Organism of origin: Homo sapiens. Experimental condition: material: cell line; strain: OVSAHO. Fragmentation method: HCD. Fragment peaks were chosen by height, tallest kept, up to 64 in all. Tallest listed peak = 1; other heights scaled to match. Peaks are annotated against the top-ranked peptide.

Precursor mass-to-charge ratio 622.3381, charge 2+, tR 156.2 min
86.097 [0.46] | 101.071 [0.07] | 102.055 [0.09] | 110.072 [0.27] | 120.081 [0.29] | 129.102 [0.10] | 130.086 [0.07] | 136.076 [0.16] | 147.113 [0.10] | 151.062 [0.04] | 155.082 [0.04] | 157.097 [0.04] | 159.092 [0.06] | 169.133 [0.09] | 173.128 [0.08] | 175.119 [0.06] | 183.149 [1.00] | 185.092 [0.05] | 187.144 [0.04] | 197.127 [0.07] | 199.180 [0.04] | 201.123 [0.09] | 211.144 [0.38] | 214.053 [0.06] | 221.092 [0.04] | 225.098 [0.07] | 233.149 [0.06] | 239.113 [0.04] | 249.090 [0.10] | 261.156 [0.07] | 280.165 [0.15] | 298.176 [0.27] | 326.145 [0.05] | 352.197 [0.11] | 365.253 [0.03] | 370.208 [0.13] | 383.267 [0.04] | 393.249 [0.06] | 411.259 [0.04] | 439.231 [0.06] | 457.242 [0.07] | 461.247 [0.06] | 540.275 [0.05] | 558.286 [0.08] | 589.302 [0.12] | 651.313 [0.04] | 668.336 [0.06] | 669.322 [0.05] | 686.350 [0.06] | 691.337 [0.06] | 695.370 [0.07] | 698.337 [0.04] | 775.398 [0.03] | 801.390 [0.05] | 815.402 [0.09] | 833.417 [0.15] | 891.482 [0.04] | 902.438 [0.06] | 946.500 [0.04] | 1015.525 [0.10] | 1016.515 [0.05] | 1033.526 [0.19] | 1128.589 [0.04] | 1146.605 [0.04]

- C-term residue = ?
  Leucine or isoleucine [L/I].

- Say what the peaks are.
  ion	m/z
immonium L/I	86.097
immonium Q	101.071
immonium H	110.072
immonium F	120.081
int. LS-CO	173.128
a2	183.149
int. LS	201.123
b2	211.144
int. SH	225.098
y2	233.149
int. HT	239.113
b3-H2O	280.165
b3	298.176
int. TSH	326.145
y3-H2O	352.197
y3	370.208
a4	383.267
b4-H2O	393.249
b4	411.259
y4-H2O	439.231
y4	457.242
y5-H2O	540.275
y5	558.286
y6-H2O	668.336
y6-NH3	669.322
y6	686.350
y7-H2O	815.402
y7	833.417
y8	946.500
y9-H2O	1015.525
y9-NH3	1016.515
y9	1033.526
y10-H2O	1128.589
y10	1146.605

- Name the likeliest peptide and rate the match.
  PLSLFQTSHTL
Assignment confidence: confident

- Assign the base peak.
  The annotation at m/z 183.149 is a2, which stands for the first 2 residues (PL), charge 1+, minus CO.